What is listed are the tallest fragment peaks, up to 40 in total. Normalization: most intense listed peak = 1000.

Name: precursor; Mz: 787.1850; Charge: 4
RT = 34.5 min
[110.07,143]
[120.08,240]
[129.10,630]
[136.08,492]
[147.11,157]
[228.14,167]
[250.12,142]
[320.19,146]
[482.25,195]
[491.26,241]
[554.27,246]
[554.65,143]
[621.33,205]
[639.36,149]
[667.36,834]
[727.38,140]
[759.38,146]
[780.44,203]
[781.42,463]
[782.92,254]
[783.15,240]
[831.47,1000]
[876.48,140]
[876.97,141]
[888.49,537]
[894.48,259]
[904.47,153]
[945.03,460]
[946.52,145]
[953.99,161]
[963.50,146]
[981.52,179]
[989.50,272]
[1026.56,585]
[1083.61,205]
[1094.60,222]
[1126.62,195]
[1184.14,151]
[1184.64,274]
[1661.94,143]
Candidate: GREPNIINSLYLNPLELEEHNLKLQAK
Est. probability: 90%
PTMs: none
Molecular formula: C140H229N39O43
Calculated monoisotopic mass: 3144.6931 Da
Precursor mass error: +5.6 ppm
Share of listed intensity explained: 71%
Precursor neutral mass: 3144.711 Da
Order not shown by the fragments: G1-N5, L15-A26
Labelled peaks:
mz,ion
831.47,y14 2+
667.36,b6
129.10,y1-H2O
1026.56,y17 2+
888.49,y15 2+
136.08,imm(Y)
945.03,y16 2+
894.48,b8
782.92,y13 2+
554.27,b5
491.26,b9 2+
1094.60,b10
780.44,b7
482.25,b9-H2O 2+
1126.62,y19 2+
981.52,b9
228.14,internal NI
147.11,y1
639.36,a6
963.50,b9-H2O
1661.94,y14
554.65,y14 3+
110.07,imm(H)
876.48,b8-H2O

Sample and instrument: Sample: Acididesulfobacillus acetoxydans. Sample details: strain: DSM 29876; material: cells; medium: anoxic basal medium with glycerol and yeast extract; time: mid-exponential phase; treatment: sulfate as electron acceptor (20 mM sulfate). Digestion protease: trypsin. MS2 spectra: HCD, acquired on Orbitrap Exploris 480.